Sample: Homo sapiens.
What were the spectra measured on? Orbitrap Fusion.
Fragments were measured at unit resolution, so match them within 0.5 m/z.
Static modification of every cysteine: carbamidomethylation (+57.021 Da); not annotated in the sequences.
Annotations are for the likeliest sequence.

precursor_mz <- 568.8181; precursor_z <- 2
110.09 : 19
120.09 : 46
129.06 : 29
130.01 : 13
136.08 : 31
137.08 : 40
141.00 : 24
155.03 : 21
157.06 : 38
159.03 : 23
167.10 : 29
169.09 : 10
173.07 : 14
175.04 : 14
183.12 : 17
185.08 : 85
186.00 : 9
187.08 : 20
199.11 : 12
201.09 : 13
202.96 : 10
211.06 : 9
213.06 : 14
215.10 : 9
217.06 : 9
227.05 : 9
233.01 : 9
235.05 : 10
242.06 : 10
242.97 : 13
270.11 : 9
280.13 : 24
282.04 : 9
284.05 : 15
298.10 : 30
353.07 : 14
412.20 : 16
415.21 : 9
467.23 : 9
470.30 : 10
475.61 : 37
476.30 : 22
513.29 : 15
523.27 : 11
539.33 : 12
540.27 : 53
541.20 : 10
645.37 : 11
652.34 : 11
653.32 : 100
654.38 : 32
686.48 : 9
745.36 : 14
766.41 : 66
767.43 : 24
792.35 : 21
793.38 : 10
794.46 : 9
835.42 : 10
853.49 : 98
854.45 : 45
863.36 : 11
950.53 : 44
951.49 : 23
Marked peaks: 653.32 (y5) | 853.49 (y7) | 185.08 (y1) | 766.41 (y6) | 540.27 (y4) | 854.45 (y7 isotope) | 950.53 (y8) | 475.61 (y8++) | 654.38 (y5 isotope) | 298.10 (y2) | 167.10 (y1-H2O) | 767.43 (y6 isotope) | 280.13 (y2-H2O) | 159.03 (a2) | 951.49 (y8 isotope) | 187.08 (b2) | 412.20 (y3) | 284.05 (b3) | 353.07 (b4-H2O) | 523.27 (y4-NH3) | 541.20 (y4 isotope) | 835.42 (y7-H2O) | 169.09 (b2-H2O)
Top hit: ADPSILQNLR(+10.01) (99%)
Mods: a heavy SILAC label on R10; Intensity explained: 56%; Protein match: Coiled-coil domain-containing protein 93 (CCDC93, Q567U6); Location: 378-387; Residues the ladder does not order: A1-D2